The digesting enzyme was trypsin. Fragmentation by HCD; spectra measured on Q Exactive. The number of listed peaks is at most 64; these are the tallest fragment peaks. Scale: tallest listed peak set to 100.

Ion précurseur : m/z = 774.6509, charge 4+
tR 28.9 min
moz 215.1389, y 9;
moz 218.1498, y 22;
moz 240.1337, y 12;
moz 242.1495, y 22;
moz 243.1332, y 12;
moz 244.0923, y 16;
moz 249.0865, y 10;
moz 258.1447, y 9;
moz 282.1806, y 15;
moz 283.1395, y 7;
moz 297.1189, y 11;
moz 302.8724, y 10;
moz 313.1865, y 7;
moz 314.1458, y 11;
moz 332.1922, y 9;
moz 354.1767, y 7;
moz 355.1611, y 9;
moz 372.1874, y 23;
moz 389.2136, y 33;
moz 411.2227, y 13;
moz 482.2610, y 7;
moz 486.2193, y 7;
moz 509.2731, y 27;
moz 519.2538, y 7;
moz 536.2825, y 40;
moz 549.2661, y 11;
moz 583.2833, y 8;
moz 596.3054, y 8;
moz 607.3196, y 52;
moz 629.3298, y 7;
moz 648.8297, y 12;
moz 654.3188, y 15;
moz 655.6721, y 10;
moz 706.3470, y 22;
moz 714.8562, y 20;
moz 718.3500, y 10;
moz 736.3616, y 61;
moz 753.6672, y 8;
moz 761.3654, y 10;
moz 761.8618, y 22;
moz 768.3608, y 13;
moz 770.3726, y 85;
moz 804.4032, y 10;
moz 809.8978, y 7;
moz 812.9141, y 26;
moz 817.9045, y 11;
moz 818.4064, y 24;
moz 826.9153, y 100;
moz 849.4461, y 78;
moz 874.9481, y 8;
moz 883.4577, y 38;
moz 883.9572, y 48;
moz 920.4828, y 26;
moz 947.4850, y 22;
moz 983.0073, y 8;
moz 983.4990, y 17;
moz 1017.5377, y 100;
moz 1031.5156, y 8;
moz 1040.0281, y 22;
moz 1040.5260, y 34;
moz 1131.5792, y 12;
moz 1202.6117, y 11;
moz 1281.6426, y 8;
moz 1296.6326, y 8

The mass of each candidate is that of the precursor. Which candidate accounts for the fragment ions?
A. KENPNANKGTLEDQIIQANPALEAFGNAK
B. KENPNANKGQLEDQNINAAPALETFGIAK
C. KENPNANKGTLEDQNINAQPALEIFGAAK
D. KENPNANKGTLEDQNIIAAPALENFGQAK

A fits best.

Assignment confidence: 99%
Matched peaks:
1017.5377	y10
826.9153	b15^2
770.3726	b14^2
849.4461	y8
736.3616	y7
607.3196	y6
883.9572	b16^2 M+1
536.2825	y5
883.4577	b16^2
1040.5260	b19^2 M+1
389.2136	y4
509.2731	y10^2
920.4828	y9
818.4064	b15-17^2
372.1874	b3
761.8618	b14-17^2
947.4850	b17^2
218.1498	y2
706.3470	b13^2
242.1495	int QI
1040.0281	b19^2
244.0923	int EN
654.3188	b6
282.1806	int PAL
411.2227	int PALE
768.3608	b7
648.8297	b12^2
243.1332	int LE
240.1337	b2-18
1131.5792	y11
817.9045	b15-18^2
1202.6117	y12
314.1458	int QAN
718.3500	y7-18
761.3654	b14-18^2
655.6721	b18^3
258.1447	b2
215.1389	int TL
332.1922	y3
355.1611	b3-17
874.9481	b16-17^2
583.2833	b5
1031.5156	b19-17^2
983.0073	b18^2
482.2610	int PALEA
283.1395	b5-18^2
313.1865	int IQA
629.3298	int PALEAF
354.1767	b3-18
519.2538	y5-17
486.2193	int LEDQ